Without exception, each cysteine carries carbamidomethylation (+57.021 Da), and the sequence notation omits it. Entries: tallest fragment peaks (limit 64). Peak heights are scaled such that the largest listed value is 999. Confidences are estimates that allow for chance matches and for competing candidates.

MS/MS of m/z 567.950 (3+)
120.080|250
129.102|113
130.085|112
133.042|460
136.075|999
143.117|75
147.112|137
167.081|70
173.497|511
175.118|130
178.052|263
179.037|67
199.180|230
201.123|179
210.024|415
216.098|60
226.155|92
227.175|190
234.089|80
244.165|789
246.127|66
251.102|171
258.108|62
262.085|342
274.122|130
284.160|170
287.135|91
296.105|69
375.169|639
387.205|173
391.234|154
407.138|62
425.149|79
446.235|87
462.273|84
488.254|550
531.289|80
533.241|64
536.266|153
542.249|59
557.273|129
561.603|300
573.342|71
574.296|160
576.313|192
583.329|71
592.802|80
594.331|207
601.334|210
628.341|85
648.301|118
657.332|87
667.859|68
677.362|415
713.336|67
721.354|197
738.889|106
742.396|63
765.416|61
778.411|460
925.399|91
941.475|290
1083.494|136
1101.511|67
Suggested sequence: TCLLICYTTNAFPK (confidence 99%)
Elemental formula: C76H120N18O22S2
Share of listed intensity explained: 64%
Cleavages seen: 12 of 13
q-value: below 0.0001
Protein match: Rho-related GTP-binding protein RhoG (Rhog, P84096)
Residues: 17-30
Residues whose order the peaks leave open: T1-C2
Peak labels: [(120.080, "imm F"), (129.102, "y(1)-H2O"), (130.085, "y(1)-NH3"), (133.042, "imm C(cam)"), (136.075, "imm Y"), (147.112, "y(1)"), (199.180, "internal LL-CO"), (216.098, "internal TN"), (226.155, "y(2)-H2O"), (227.175, "internal LL"), (234.089, "a(2)"), (244.165, "y(2)"), (246.127, "internal CL-CO"), (262.085, "b(2)"), (274.122, "internal CL"), (287.135, "internal TNA"), (375.169, "b(3)"), (387.205, "internal CLL"), (391.234, "y(3)"), (407.138, "internal CYT-H2O"), (425.149, "internal CYT"), (462.273, "y(4)"), (488.254, "b(4)"), (542.249, "y(9)-H2O++"), (573.342, "a(5)"), (576.313, "y(5)"), (583.329, "b(5)-H2O"), (601.334, "b(5)"), (677.362, "y(6)"), (778.411, "y(7)"), (941.475, "y(8)"), (1083.494, "y(9)-H2O"), (1101.511, "y(9)")]

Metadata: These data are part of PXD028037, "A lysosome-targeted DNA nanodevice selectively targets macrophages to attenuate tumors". Sample species: Mus musculus. Proteins were digested with trypsin. The instrument was Orbitrap Fusion Lumos, and the fragmentation method was HCD.